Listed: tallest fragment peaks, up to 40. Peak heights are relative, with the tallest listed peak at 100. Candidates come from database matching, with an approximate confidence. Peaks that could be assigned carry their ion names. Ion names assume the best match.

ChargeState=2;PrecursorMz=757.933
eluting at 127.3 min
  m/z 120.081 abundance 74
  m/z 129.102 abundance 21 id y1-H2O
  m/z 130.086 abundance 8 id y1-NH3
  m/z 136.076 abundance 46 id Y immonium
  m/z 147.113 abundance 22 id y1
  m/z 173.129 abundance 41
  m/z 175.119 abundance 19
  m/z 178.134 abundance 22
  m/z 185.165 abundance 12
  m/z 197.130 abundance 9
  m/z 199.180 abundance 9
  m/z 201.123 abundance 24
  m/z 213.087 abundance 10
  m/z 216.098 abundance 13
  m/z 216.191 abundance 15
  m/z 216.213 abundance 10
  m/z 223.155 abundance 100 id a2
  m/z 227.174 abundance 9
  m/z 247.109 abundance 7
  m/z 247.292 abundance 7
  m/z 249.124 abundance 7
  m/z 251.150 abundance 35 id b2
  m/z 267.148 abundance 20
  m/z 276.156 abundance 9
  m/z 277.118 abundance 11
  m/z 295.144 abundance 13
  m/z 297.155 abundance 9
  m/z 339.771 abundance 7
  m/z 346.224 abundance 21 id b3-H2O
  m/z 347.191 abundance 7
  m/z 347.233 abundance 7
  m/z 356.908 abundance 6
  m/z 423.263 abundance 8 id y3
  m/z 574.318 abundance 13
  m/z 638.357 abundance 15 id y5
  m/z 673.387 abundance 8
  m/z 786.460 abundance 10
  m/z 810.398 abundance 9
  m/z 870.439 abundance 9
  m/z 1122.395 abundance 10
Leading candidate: HILDSIVVSQYLK
Chance of being right: 0.90
PTMs: none
Elemental formula: C70H115N17O20
Theoretical neutral mass: 1513.8504 Da
Precursor neutral mass: 1513.851 Da

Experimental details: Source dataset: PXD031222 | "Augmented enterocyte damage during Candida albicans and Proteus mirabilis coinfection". Species in the dataset: Candida albicans and Proteus mirabilis HI4320. Cleaved with trypsin. Tandem mass spectra were obtained on Q Exactive HF.